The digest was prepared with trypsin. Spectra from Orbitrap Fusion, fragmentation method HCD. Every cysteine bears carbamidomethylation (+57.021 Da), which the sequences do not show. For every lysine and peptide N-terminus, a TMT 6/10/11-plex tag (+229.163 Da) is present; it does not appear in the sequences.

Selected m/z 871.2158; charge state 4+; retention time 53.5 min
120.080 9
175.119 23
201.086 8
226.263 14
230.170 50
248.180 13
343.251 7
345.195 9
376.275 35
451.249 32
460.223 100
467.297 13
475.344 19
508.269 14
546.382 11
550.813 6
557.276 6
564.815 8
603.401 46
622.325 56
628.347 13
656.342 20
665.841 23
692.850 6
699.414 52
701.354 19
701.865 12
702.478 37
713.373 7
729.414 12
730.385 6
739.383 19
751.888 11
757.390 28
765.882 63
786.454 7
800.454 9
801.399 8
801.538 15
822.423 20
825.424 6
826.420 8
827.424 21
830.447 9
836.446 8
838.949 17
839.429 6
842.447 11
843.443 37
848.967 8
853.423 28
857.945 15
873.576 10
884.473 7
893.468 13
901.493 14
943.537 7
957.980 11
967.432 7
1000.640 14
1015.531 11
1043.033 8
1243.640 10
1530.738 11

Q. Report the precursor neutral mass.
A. Evaluating 4 × (m/z − 1.00728) gives 3480.834 Da.

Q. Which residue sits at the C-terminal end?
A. Lysine, written K.

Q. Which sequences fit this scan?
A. RLEASDGGLDSAELAAELGMEHQAVVGAVK
Assignment confidence: confident

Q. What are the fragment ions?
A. 376.275 (y(1)); 475.344 (y(2)); 546.382 (y(3)); 603.401 (y(4)); 702.478 (y(5)); 801.538 (y(6)); 1000.640 (y(8)); 848.967 (y(14) 2+); 884.473 (y(15) 2+); 786.454 (b(5)); 901.493 (b(6)); 451.249 (b(6) 2+); 1015.531 (b(8)); 508.269 (b(8) 2+); 564.815 (b(9) 2+); 1243.640 (b(10)); 622.325 (b(10) 2+); 665.841 (b(11) 2+); 701.354 (b(12) 2+); 1530.738 (b(13)); 765.882 (b(13) 2+); 822.423 (b(14) 2+); 857.945 (b(15) 2+); 893.468 (b(16) 2+); 957.980 (b(17) 2+); 1043.033 (b(19) 2+); 692.850 (b(12)-NH3 2+); 201.086 (internal-EA); 230.170 (cleaved tag)